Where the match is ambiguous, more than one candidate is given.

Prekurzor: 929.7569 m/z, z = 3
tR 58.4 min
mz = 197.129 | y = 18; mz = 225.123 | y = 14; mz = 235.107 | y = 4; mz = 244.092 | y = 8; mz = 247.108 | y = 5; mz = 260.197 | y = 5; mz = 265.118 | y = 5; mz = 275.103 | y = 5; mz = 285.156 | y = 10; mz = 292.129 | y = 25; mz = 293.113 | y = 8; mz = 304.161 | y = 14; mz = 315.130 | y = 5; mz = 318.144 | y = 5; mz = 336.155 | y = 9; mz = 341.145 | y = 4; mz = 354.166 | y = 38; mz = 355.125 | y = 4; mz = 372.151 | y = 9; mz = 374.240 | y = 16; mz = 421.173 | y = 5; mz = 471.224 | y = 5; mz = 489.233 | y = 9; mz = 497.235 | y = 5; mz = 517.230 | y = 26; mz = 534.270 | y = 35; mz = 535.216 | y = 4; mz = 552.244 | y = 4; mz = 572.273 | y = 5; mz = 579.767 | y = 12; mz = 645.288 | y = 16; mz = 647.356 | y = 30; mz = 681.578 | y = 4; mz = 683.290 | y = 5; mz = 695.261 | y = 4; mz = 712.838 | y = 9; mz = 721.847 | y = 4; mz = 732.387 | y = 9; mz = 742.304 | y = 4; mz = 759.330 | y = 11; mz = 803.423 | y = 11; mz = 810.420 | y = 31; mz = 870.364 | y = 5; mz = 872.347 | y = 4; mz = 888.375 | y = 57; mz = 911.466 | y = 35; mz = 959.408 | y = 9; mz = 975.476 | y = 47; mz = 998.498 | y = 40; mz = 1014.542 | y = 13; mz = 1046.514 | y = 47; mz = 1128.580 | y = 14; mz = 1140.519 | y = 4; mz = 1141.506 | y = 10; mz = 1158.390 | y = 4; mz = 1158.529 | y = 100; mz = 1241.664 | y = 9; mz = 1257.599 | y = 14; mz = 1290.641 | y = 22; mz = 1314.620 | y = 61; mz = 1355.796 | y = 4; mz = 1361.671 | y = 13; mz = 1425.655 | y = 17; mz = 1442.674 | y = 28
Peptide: [-17.0265]-QLEYQNEAGETVQGVC[+57.0215]STYLC[+57.0215]NIK
Assignment confidence: 0.99
PTMs: cyclisation to pyroglutamate on the N-terminus, carbamidomethylation on C16 and carbamidomethylation on C21; Monoisotopic mass: 2786.2527 Da; Precursor mass error: -1.4 ppm; Cleavages seen: 18 of 23; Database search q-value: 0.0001; From protein: Ferredoxin--NADP reductase (petH, Q55318); Taxon: Synechocystis sp.; Measured neutral mass: 2786.249 Da; Order not shown by the fragments: Q1-L2, G9-V12, I23-K24
Labelled peaks:
mz = 197.129 | y = 18 | id = a2; mz = 225.123 | y = 14 | id = b2; mz = 235.107 | y = 4 | id = none; mz = 244.092 | y = 8 | id = internal NE; mz = 247.108 | y = 5 | id = internal TY-H2O; mz = 260.197 | y = 5 | id = y2; mz = 265.118 | y = 5 | id = internal TY; mz = 275.103 | y = 5 | id = internal EY-H2O; mz = 285.156 | y = 10 | id = internal VQG; mz = 292.129 | y = 25 | id = internal YQ; mz = 293.113 | y = 8 | id = internal EY; mz = 304.161 | y = 14 | id = none; mz = 315.130 | y = 5 | id = internal NEA; mz = 318.144 | y = 5 | id = none; mz = 336.155 | y = 9 | id = b3-H2O; mz = 341.145 | y = 4 | id = none; mz = 354.166 | y = 38 | id = b3; mz = 355.125 | y = 4 | id = none; mz = 372.151 | y = 9 | id = internal QNE; mz = 374.240 | y = 16 | id = y3; mz = 421.173 | y = 5 | id = internal EYQ; mz = 471.224 | y = 5 | id = none; mz = 489.233 | y = 9 | id = a4; mz = 497.235 | y = 5 | id = none; mz = 517.230 | y = 26 | id = b4; mz = 534.270 | y = 35 | id = y4; mz = 535.216 | y = 4 | id = internal EYQN; mz = 552.244 | y = 4 | id = none; mz = 572.273 | y = 5 | id = none; mz = 579.767 | y = 12 | id = y9(2+); mz = 645.288 | y = 16 | id = b5; mz = 647.356 | y = 30 | id = y5; mz = 681.578 | y = 4 | id = none; mz = 683.290 | y = 5 | id = none; mz = 695.261 | y = 4 | id = none; mz = 712.838 | y = 9 | id = y12-H2O(2+); mz = 721.847 | y = 4 | id = y12(2+); mz = 732.387 | y = 9 | id = none; mz = 742.304 | y = 4 | id = b6-NH3; mz = 759.330 | y = 11 | id = b6; mz = 803.423 | y = 11 | id = none; mz = 810.420 | y = 31 | id = y6; mz = 870.364 | y = 5 | id = b7-H2O; mz = 872.347 | y = 4 | id = none; mz = 888.375 | y = 57 | id = b7; mz = 911.466 | y = 35 | id = y7; mz = 959.408 | y = 9 | id = b8; mz = 975.476 | y = 47 | id = none; mz = 998.498 | y = 40 | id = y8; mz = 1014.542 | y = 13 | id = none; mz = 1046.514 | y = 47 | id = none; mz = 1128.580 | y = 14 | id = none; mz = 1140.519 | y = 4 | id = y9-H2O; mz = 1141.506 | y = 10 | id = y9-NH3; mz = 1158.390 | y = 4 | id = none; mz = 1158.529 | y = 100 | id = y9; mz = 1241.664 | y = 9 | id = none; mz = 1257.599 | y = 14 | id = y10; mz = 1290.641 | y = 22 | id = none; mz = 1314.620 | y = 61 | id = y11; mz = 1355.796 | y = 4 | id = none; mz = 1361.671 | y = 13 | id = none; mz = 1425.655 | y = 17 | id = y12-NH3; mz = 1442.674 | y = 28 | id = y12
Probable co-eluting peptide: YATYAMLAGDASILDER (2+, m/z 930.44): b2 (235.107), y2 (304.161), y6 (732.387), y7 (803.423), y9 (975.476), y10 (1046.514), y12 (1290.641), y13 (1361.671)

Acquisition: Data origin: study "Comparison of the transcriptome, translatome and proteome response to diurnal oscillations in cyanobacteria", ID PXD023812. The sample was obtained from Synechocystis sp. PCC 6803 substr. GT-I. The sample: strain: PCC 6803 substrain GT-I; material: cells; medium: BG-11; setting: turbidostat photobioreactor, artificial day-night light regime, 7% CO2. Proteins were proteolysed with trypsin. Instrument and fragmentation method: Q Exactive HF, HCD.